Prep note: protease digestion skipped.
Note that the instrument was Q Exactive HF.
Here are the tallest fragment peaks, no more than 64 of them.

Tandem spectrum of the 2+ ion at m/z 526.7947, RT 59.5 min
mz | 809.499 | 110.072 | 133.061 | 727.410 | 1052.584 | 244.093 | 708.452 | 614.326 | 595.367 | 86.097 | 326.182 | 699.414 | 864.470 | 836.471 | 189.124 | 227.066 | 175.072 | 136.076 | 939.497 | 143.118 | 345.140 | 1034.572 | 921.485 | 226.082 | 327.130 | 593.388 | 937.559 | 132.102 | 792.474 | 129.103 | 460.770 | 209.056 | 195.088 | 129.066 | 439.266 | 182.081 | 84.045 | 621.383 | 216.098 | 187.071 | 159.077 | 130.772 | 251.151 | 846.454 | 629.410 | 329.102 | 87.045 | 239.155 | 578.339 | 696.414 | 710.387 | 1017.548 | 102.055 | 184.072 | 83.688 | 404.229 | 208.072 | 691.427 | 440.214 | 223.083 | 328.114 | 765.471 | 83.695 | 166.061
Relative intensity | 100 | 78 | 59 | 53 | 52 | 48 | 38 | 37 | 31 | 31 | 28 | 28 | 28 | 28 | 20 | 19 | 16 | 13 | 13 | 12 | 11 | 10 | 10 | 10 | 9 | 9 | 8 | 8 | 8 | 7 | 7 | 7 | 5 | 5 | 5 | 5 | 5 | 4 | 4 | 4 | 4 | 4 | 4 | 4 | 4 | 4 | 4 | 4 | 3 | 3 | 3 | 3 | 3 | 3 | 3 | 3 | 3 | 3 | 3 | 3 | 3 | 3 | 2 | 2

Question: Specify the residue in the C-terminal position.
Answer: Leucine or isoleucine [L/I].

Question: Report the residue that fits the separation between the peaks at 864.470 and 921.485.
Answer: The gap comes to 57.015. The residue that fits is glycine (G), residue mass 57.021.

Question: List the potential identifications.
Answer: DQTIRIHGL
ID confidence: confident

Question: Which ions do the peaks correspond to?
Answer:
ion	m/z
imm Q-NH3	84.045
imm L/I	86.097
imm H	110.072
y1	132.102
y2	189.124
HG internal	195.088
a2	216.098
b2-H2O	226.082
b2-NH3	227.066
b2	244.093
IH internal	251.151
y3	326.182
b3-H2O	327.130
b3-NH3	328.114
b3	345.140
y4	439.266
b4-H2O	440.214
y8-NH3²⁺	460.770
y5-NH3	578.339
y5	595.367
b5	614.326
y6-NH3	691.427
a6	699.414
y6	708.452
b6-NH3	710.387
b6	727.410
y7-NH3	792.474
y7	809.499
a7	836.471
b7-H2O	846.454
b7	864.470
b8	921.485
y8	937.559
prec	1052.584

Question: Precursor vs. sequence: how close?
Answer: Computed m/z 526.7960, giving -2.5 ppm error.